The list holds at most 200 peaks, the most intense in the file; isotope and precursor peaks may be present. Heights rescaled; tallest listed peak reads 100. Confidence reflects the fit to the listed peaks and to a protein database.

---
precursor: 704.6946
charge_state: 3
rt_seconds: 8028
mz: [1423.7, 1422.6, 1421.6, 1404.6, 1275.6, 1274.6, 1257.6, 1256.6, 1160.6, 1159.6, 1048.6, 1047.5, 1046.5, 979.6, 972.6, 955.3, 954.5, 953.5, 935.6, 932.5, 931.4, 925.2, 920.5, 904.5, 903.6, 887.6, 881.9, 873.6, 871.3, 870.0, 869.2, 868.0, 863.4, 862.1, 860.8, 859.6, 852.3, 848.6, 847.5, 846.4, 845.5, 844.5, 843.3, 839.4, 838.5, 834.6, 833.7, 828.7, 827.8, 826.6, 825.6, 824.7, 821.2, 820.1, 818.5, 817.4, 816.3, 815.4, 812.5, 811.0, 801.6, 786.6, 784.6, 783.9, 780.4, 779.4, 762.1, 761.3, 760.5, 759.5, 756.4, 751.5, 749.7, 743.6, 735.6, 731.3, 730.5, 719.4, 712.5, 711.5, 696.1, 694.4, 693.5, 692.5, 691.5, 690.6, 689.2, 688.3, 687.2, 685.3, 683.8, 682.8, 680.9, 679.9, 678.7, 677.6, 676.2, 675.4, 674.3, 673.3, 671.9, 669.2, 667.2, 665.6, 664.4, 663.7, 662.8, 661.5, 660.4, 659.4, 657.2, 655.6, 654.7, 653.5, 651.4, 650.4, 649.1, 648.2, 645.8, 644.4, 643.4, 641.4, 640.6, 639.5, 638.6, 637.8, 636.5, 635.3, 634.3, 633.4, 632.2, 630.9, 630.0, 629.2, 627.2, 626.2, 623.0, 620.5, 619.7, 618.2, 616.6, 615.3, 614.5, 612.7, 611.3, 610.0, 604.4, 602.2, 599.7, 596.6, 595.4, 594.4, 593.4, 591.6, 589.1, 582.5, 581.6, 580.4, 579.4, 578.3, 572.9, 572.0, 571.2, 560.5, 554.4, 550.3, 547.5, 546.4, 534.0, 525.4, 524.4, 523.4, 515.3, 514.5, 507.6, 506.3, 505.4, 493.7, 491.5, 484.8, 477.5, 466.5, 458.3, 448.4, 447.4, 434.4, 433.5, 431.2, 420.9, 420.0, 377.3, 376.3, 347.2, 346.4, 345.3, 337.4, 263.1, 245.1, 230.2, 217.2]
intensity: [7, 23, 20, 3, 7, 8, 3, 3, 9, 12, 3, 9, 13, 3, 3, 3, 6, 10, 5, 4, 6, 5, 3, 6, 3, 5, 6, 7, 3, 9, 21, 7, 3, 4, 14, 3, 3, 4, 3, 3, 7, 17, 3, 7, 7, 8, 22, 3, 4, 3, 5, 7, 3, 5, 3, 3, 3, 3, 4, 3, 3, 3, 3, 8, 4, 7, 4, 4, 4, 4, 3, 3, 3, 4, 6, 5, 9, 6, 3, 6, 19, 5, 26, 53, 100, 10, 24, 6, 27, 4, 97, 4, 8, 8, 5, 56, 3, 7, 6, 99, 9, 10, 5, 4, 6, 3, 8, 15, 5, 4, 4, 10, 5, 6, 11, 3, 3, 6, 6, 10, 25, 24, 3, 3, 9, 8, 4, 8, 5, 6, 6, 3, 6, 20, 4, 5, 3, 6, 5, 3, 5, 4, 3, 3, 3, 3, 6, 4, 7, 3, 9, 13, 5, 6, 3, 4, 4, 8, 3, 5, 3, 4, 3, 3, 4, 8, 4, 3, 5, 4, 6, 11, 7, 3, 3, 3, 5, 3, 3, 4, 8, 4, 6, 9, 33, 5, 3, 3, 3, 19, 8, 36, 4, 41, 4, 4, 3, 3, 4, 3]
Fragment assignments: 376.3 y1 +K[TMT6plex], 447.4 y2 +A, 594.4 y3 +F, 691.5 y4 +P, 346.4 y4(2+), 838.5 y5 +M[Oxidation], 420.0 y5(2+), 953.5 y6 +D, 458.3 b2 +[TMT6plex]-DL, 515.3 b3 +G, 643.4 b4 +Q, 730.5 b5 +S, 844.5 b6 +N, 931.4 b7 +S, 1046.5 b8 +D, 1159.6 b9 +L, 1274.6 b10 +D, 637.8 b10(2+), 1421.6 b11 +M[Oxidation], 833.7 b13(2+) +PF, 869.2 b14(2+) +A, 673.3 y4-H2O, 377.3 y1 13C, 448.4 y2 13C, 644.4 b4 13C, 674.3 y4-H2O 13C, 692.5 y4 13C, 731.3 b5 13C, 845.5 b6 13C, 932.5 b7 13C, 954.5 y6 13C, 1047.5 b8 13C, 1160.6 b9 13C, 1275.6 b10 13C
Candidates:
1) [TMT6plex]-DLGQSNSDLDM[Oxidation]PFAK[TMT6plex] - very high, 99%
Molecular formula: C85[13C]8H148N20[15N]2O31S; Mass error: +0.4 ppm; Backbone bonds with an ion: 13 of 14; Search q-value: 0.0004; Source protein: Liprin-beta-1 (Ppfibp1, Q8C8U0); Residues: 591-605; Organism: Mus musculus; Neutral mass: 2111.062 Da; Residues the ladder does not order: D1-L2

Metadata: Species: Mus musculus. The protease used was trypsin. Fragmentation by CID; spectra measured on Orbitrap Fusion Lumos. MS2 resolution: low (0.5 m/z tolerance).